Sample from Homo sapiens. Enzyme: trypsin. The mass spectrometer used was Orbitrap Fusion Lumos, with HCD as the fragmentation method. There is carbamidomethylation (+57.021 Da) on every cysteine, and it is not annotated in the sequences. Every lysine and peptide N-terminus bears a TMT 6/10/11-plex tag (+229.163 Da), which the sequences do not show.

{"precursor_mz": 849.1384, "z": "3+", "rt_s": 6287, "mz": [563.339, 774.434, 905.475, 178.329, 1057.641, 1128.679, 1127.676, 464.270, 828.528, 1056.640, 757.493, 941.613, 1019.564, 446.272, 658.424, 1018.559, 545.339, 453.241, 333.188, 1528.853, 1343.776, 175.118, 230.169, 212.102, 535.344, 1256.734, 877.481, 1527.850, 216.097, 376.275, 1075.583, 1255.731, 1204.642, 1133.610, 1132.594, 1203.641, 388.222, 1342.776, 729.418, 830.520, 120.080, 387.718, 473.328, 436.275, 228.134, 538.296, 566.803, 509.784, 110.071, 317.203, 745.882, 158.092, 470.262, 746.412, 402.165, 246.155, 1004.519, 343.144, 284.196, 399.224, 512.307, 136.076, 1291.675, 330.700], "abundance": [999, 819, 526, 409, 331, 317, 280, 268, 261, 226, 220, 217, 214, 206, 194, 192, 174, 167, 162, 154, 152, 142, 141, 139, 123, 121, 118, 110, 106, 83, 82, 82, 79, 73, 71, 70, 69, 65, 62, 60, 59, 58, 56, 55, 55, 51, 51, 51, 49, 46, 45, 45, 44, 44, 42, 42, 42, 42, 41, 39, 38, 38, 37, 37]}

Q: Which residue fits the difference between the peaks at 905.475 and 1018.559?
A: Observed difference: 113.084. Matching residue: leucine or isoleucine (L/I). Residue mass: 113.084.

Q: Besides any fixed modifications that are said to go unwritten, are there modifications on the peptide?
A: No modification to report.

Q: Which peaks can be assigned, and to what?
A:
m/z 175.118: y1
m/z 246.155: y2
m/z 333.188: y3
m/z 446.272: y4
m/z 545.339: y5
m/z 658.424: y6
m/z 757.493: y7
m/z 828.528: y8
m/z 941.613: y9
m/z 1056.640: y10
m/z 1127.676: y11
m/z 1255.731: y12
m/z 1342.776: y13
m/z 1527.850: y16
m/z 317.203: b1
m/z 464.270: b2
m/z 563.339: b3
m/z 774.434: b5
m/z 905.475: b6
m/z 1018.559: b7
m/z 1075.583: b8
m/z 1132.594: b9
m/z 1203.641: b10
m/z 158.092: y1-NH3
m/z 877.481: y18-H2O^2+
m/z 436.275: a2
m/z 535.344: a3
m/z 212.102: internal-PN
m/z 216.097: internal-SQ
m/z 228.134: internal-IGG
m/z 284.196: internal-LAV
m/z 343.144: internal-PNM
m/z 399.224: internal-DLAV
m/z 120.080: imm. F
m/z 230.169: cleaved tag
m/z 1019.564: b7 iso1
m/z 1128.679: y11 iso1
m/z 1204.642: b10 iso1
m/z 1256.734: y12 iso1
m/z 1528.853: y16 iso1

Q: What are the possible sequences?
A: SFVPNMIGGASQADLAVLVISAR
Estimated probability: 99%

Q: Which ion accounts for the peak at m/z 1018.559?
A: m/z 1018.559, ion b7, the first 7 residues (SFVPNMI), charge 1+.

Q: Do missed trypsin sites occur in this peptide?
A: No site was missed.

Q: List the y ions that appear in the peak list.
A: y1, y2, y3, y4, y5, y6, y7, y8, y9, y10, y11, y12, y13 and y16.

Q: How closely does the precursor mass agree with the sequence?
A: Using the theoretical m/z of 849.1385, one obtains an error of -0.1 ppm.